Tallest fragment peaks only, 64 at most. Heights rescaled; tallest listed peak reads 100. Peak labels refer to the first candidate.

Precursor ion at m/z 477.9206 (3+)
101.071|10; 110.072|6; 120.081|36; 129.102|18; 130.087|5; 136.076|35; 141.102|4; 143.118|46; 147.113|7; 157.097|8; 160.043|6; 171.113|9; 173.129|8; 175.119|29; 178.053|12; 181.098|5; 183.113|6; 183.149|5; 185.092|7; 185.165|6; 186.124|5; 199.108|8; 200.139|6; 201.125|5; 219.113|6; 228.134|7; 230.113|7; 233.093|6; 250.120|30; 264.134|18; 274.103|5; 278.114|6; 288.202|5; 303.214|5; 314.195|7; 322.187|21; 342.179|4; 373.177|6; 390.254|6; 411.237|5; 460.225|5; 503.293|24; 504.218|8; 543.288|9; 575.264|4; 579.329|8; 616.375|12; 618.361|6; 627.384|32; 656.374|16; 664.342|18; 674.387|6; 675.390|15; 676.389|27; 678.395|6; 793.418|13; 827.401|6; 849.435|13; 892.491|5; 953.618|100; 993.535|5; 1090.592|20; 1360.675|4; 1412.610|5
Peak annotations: 627.384 is y5+, 175.119 is y1+, 664.342 is y13-NH3++, 314.195 is y5++, 288.202 is y2+
Sequence: SGSSVANTTPELLR
Confidence in the match: weak
Neutral mass: 1430.740 Da

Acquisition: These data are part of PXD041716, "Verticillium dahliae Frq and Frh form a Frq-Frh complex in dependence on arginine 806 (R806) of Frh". Species sampled: Verticillium dahliae JR2. The sample: strain: JR2; material: mycelium; medium: simulated xylem medium; time: 2 days; extract: GFP pull-down eluate. Proteolytic enzyme: trypsin. Acquisition instrument: Q Exactive HF. The peak lists were processed by MaxQuant, which moves fragments of known charge to their 1+ m/z.